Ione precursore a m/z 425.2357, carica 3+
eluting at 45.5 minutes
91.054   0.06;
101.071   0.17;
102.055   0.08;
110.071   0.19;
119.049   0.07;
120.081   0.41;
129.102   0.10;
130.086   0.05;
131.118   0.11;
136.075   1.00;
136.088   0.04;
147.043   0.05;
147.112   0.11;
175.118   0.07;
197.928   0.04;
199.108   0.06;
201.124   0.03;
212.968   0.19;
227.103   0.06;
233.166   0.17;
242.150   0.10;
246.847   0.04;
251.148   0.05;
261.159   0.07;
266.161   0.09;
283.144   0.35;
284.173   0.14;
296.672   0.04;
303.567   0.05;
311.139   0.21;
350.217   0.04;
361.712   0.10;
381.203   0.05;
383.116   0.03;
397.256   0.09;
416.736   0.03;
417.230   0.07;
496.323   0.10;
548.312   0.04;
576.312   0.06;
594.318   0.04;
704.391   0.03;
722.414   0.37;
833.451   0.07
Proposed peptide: YFLQPEVLHK
How sure: 99%
Other possibilities: none
Formula: C62H92N14O15 | Monoisotopic mass: 1272.6867 Da | Share of listed intensity explained: 81% | Backbone bonds with an ion: 6 of 9 | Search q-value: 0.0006 | Protein: Neutral cholesterol ester hydrolase 1 (NCEH1, Q1JQE6) | Residues: 168-177 | Precursor neutral mass: 1272.685 Da
Marked peaks: 136.075 -> immonium Y, 120.081 -> immonium F, 722.414 -> y6, 283.144 -> a2, 311.139 -> b2, 110.071 -> immonium H, 233.166 -> internal FL-CO, 101.071 -> immonium Q, 284.173 -> y2, 147.112 -> y1, 361.712 -> y6²⁺, 496.323 -> y4, 242.150 -> internal LQ, 129.102 -> y1-H2O, 266.161 -> y2-H2O, 397.256 -> y3, 102.055 -> immonium E, 833.451 -> y7-NH3, 417.230 -> y7-NH3²⁺, 261.159 -> internal FL, 227.103 -> internal PE, 576.312 -> internal PEVLH, 199.108 -> internal PE-CO, 251.148 -> internal LH, 130.086 -> y1-NH3, 350.217 -> internal VLH, 416.736 -> y7-H2O²⁺

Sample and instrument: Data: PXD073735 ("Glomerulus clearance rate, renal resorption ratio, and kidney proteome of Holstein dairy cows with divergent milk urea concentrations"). Sample organism: Bos taurus. The sample: strain: German Holstein; material: kidney cortex and medulla; medium: total mixed ration, 15% crude protein. Proteolytic enzyme: trypsin. Tandem mass spectra were obtained on Q Exactive HF.